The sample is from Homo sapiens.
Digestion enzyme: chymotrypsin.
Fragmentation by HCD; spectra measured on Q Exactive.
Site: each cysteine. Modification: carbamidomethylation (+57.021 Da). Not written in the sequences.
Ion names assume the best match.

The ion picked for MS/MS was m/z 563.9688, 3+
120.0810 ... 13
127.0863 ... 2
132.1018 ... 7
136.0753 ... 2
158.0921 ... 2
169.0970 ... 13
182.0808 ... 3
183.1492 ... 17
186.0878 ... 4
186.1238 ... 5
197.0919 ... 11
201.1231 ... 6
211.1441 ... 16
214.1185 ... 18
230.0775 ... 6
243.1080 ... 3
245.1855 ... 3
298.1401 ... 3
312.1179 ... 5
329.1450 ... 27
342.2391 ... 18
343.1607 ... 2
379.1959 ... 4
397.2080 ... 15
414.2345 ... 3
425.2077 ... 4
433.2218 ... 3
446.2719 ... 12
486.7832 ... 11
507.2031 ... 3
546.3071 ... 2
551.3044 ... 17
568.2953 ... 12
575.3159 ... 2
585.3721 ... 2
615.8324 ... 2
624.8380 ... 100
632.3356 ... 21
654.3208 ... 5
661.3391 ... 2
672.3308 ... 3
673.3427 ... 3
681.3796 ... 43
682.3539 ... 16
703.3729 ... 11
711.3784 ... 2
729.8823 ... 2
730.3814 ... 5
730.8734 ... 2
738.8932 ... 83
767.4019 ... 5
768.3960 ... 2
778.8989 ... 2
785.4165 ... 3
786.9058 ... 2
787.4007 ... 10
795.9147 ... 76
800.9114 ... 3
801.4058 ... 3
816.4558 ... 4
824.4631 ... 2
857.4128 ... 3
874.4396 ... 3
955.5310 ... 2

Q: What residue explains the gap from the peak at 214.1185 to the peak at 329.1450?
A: Observed 115.0265, residue mass 115.0269, matched to aspartate (D).

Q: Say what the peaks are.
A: 624.8380 -> y11++ | 738.8932 -> y13++ | 795.9147 -> y14++ | 681.3796 -> y12++ | 329.1450 -> b3 | 632.3356 -> y6 | 214.1185 -> b2 | 551.3044 -> y10++ | 120.0810 -> immonium F | 446.2719 -> y4 | 486.7832 -> y9++ | 197.0919 -> b2-NH3 | 703.3729 -> y7 | 787.4007 -> y14-NH3++ | 132.1018 -> y1 | 230.0775 -> internal ND | 186.1238 -> a2 | 312.1179 -> b3-NH3 | 730.3814 -> y13-NH3++ | 816.4558 -> y8 | 857.4128 -> b7-NH3 | 433.2218 -> internal FER | 874.4396 -> b7 | 343.1607 -> internal NDI | 615.8324 -> y11-H2O++ | 729.8823 -> y13-H2O++ | 575.3159 -> y5 | 786.9058 -> y14-H2O++ | 955.5310 -> y9-NH3 | 546.3071 -> internal IFER

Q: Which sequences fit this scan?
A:
  VNDIFERIAGEASRL, almost certain

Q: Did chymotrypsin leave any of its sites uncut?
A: The chain stayed uncut after F5, which makes 1.

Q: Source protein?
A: Histone H2B type 1-D (H2BC5, P58876), residues 67 to 81; it is shared, with other genes numbering 11.